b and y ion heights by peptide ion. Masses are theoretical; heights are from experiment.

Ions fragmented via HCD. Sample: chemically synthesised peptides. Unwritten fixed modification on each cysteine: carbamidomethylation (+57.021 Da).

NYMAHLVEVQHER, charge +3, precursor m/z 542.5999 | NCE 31
175.119 100 y(1)
221.114 10 y(3)^2
278.114 23 b(2)
304.162 15 y(2)
309.129 2 b(5)^2
334.677 5 y(5)^2
399.199 11 y(6)^2
409.154 15 b(3)
441.220 35 y(3)
448.733 12 y(7)^2
479.726 1 b(8)^2
480.191 1 b(4)
505.275 10 y(8)^2
529.260 6 b(9)^2
569.279 22 y(4)
573.804 43 y(9)^2
609.323 14 y(10)^2
617.250 1 b(5)
661.819 2 b(11)^2
668.347 18 y(5)
674.843 46 y(11)^2
730.334 2 b(6)
756.375 6 y(12)^2
797.390 42 y(6)
829.403 5 b(7)
896.458 60 y(7)
958.445 10 b(8)
1009.543 33 y(8)
1146.601 2 y(9)

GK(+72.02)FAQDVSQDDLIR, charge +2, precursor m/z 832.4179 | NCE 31
175.119 100 y(1)
258.145 91 b(2)
288.203 12 y(2)
401.287 12 y(3)
405.213 52 b(3)
409.706 4 b(7)^2
453.222 11 b(8)^2
516.314 11 y(4)
517.251 6 b(9)^2
604.309 8 b(5)
631.341 8 y(5)
632.278 1 b(11)^2
719.336 19 b(6)
759.400 15 y(6)
818.404 1 b(7)
846.432 54 y(7)
945.500 35 y(8)
1033.495 5 b(9)
1060.527 49 y(9)
1148.522 11 b(10)
1188.585 12 y(10)
1259.623 30 y(11)
1406.691 25 y(12)

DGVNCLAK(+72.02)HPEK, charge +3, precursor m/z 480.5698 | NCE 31
147.113 84 y(1)
173.056 57 b(2)
187.108 2 y(3)^2
255.637 1 y(4)^2
272.124 30 b(3)
276.155 19 y(2)
355.695 4 y(5)^2
373.208 100 y(3)
386.167 6 b(4)
391.214 31 y(6)^2
447.756 29 y(7)^2
510.267 34 y(4)
582.777 6 b(10)^2
584.793 7 y(9)^2
634.327 1 y(10)^2
662.838 18 y(11)^2
710.383 42 y(5)
730.319 2 b(7)
781.420 91 y(6)
894.504 63 y(7)

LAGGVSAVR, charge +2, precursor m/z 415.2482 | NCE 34
175.119 100 y(1)
185.128 10 b(2)
242.150 4 b(3)
299.171 12 b(4)
345.224 63 y(3)
358.706 16 y(8)^2
432.257 5 y(4)
531.325 16 y(5)
588.346 25 y(6)
645.368 11 y(7)
716.405 25 y(8)

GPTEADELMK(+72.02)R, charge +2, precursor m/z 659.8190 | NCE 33
155.081 38 b(2)
175.119 24 y(1)
256.129 37 b(3)
375.235 15 y(2)
385.172 7 b(4)
456.209 3 b(5)
506.276 26 y(3)
571.236 3 b(6)
619.360 32 y(4)
748.402 50 y(5)
863.429 78 y(6)
934.466 100 y(7)
1063.509 63 y(8)
1164.557 59 y(9)

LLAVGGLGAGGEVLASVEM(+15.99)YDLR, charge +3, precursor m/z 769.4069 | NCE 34
175.119 48 y(1)
227.175 42 b(2)
288.203 100 y(2)
403.230 22 y(3)
511.324 57 b(6)
624.408 5 b(7)
713.329 5 y(5)
926.959 4 y(18)^2
995.552 11 b(12)

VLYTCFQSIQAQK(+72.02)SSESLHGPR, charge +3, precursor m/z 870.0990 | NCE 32
165.100 3 y(3)^2
175.119 100 y(1)
213.160 87 b(2)
329.193 63 y(3)
398.209 8 y(7)^2
466.252 23 y(4)
477.271 8 b(4)
485.241 38 y(9)^2
579.336 3 y(5)
649.328 2 y(11)^2
666.368 10 y(6)
748.876 11 y(13)^2
784.370 4 b(6)
795.411 16 y(7)
882.443 23 y(8)
912.428 4 b(7)
912.964 15 y(16)^2
969.475 55 y(9)
971.964 16 b(16)^2
986.498 19 y(17)^2
1072.022 10 b(18)^2
1169.591 18 y(10)
1297.650 15 y(11)
1368.687 23 y(12)
1496.745 5 y(13)
1609.829 2 y(14)

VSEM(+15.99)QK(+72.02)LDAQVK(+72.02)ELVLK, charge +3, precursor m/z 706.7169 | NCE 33
147.113 41 y(1)
187.108 12 b(2)
260.197 47 y(2)
316.150 8 b(3)
359.265 18 y(3)
396.184 24 b(6)^2
401.258 4 y(6)^2
450.792 9 y(7)^2
452.726 4 b(7)^2
463.186 12 b(4)
472.349 17 y(4)
510.239 12 b(8)^2
591.244 22 b(5)
601.392 42 y(5)
791.360 50 b(6)
801.508 100 y(6)
900.576 67 y(7)
904.444 16 b(7)
1019.471 19 b(8)
1028.635 21 y(8)
1090.509 10 b(9)
1099.672 11 y(9)
1214.699 19 y(10)
1218.567 11 b(10)
1317.635 7 b(11)
1327.783 5 y(11)

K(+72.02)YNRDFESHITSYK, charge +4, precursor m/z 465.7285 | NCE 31
147.113 100 y(1)
199.108 3 y(3)^2
310.176 13 y(2)
317.669 4 b(4)^2
364.187 3 b(2)
371.185 10 y(9)^3
375.182 14 b(5)^2
397.208 21 y(3)
418.219 17 y(7)^2
454.886 2 b(10)^3
478.230 1 b(3)
498.256 45 y(4)
499.576 15 y(12)^3
513.238 9 b(7)^2
553.930 68 y(13)^3
613.788 1 y(10)^2
625.283 21 b(9)^2
681.826 3 b(10)^2
732.349 3 b(11)^2
748.399 5 y(6)
775.865 4 b(12)^2
830.392 3 y(13)^2
835.431 5 y(7)
896.426 3 b(6)
1025.469 9 b(7)
1111.542 1 y(9)
1112.501 20 b(8)

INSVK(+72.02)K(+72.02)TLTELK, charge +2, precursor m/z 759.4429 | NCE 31
147.113 100 y(1)
228.134 79 b(2)
260.197 61 y(2)
315.166 51 b(3)
490.287 34 y(4)
552.829 13 y(8)^2
602.363 7 y(9)^2
603.371 18 y(5)
645.879 1 y(10)^2
704.419 28 y(6)
904.535 61 y(7)
1104.651 64 y(8)
1203.719 18 y(9)
1290.751 31 y(10)
1371.773 3 b(11)
1404.794 7 y(11)

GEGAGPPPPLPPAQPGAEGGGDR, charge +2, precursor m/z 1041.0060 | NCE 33
175.119 26 y(1)
244.093 6 b(3)
461.210 14 y(5)
566.257 8 b(7)
604.786 15 y(13)^2
758.381 45 y(16)^2
806.908 23 y(17)^2
815.364 30 y(9)
855.434 46 y(18)^2
873.446 11 b(10)
1111.513 16 y(12)
1208.565 100 y(13)
1321.650 6 y(14)
1418.702 28 y(15)
1420.722 5 b(16)
1515.755 39 y(16)
1612.808 36 y(17)
1709.861 17 y(18)